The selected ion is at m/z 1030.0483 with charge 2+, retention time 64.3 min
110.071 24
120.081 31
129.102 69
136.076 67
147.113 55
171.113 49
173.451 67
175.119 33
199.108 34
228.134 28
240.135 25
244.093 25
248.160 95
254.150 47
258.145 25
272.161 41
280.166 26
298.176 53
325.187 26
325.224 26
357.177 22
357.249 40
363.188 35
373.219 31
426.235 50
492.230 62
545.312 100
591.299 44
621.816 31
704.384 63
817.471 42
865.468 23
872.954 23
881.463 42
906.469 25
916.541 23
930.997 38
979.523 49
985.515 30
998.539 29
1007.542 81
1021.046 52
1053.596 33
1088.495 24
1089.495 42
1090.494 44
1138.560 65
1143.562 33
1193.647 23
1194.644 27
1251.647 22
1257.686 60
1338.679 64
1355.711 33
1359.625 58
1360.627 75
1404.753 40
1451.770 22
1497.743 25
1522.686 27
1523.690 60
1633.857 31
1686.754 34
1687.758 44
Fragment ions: 110.071 -> immonium H, 120.081 -> immonium F, 129.102 -> y1-H2O, 147.113 -> y1, 171.113 -> a2, 199.108 -> b2, 228.134 -> internal-VQ, 248.160 -> y2, 280.166 -> b3-H2O, 298.176 -> b3, 325.187 -> internal-PVQ, 363.188 -> y3, 426.235 -> b4, 492.230 -> y4, 591.299 -> y5, 621.816 -> b11^2, 704.384 -> y6, 817.471 -> y7, 872.954 -> y15-NH3^2, 881.463 -> y15^2, 906.469 -> b16^2, 916.541 -> y8, 930.997 -> y16^2, 979.523 -> y17^2, 1021.046 -> p-H2O^2, 1053.596 -> y9, 1143.562 -> b10, 1257.686 -> y11, 1338.679 -> b12-NH3, 1355.711 -> b12, 1404.753 -> y12, 1451.770 -> b13-NH3, 1633.857 -> y14
Candidate: TPVQTQFGFHVILVEDTK (99%)
Molecular formula: C95H147N23O28
Matched intensity: 52%
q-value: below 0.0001
Protein match: Peptidyl-prolyl cis-trans isomerase ppiD (ppiD, A0AA86AM05)
Neutral mass: 2058.082 Da

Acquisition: Species listed for the study: Sulfurospirillum multivorans and Sulfurospirillum cavolei NBRC 109482. The sample: material: cells; extract: crude extract, short SDS gel cleanup. The proteins had been digested by trypsin. The measurements used Orbitrap Fusion as the mass spectrometer and HCD for fragmentation.